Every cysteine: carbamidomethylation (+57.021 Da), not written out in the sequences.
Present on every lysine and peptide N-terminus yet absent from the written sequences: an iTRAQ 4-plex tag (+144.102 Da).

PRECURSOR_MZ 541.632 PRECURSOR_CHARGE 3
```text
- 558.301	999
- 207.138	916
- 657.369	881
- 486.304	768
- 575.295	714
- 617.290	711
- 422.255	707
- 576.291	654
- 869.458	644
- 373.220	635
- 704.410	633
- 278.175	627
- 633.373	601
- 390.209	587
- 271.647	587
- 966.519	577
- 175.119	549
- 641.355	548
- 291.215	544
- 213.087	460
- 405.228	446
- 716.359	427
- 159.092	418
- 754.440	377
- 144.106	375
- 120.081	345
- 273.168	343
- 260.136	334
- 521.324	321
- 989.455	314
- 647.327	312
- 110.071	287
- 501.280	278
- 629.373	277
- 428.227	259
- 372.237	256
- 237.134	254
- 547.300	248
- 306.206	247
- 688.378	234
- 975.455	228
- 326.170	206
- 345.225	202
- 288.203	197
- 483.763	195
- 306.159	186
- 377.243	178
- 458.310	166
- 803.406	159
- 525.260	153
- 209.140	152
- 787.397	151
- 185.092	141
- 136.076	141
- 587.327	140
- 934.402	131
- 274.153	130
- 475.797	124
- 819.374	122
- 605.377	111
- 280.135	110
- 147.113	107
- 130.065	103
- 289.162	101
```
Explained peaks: 110.071 imm H | 175.119 y1 | 271.647 y4^2+ | 273.168 b1 | 306.159 y2 | 326.170 int(PDL) | 372.237 b2 | 405.228 y3 | 483.763 y8^2+ | 501.280 b3 | 525.260 y4-NH3 | 558.301 b4 | 629.373 a5 | 641.355 y5 | 657.369 b5 | 754.440 y6 | 966.519 y8
Peptide: QVEGVPDLVHVMR (prob. 99%)
Share of listed intensity explained: 31%; Cleavages seen: 11 of 12; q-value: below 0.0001; Species: Mus musculus; Precursor neutral mass: 1621.874 Da; Order taken from the database: P6-D7

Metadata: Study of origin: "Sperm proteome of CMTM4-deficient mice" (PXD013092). Biological source: Mus musculus. Sample conditions: material: sperm; itraq mix: Cmtm4 knockout and wild type. The proteins were cleaved with trypsin. Analysis was carried out on Q Exactive.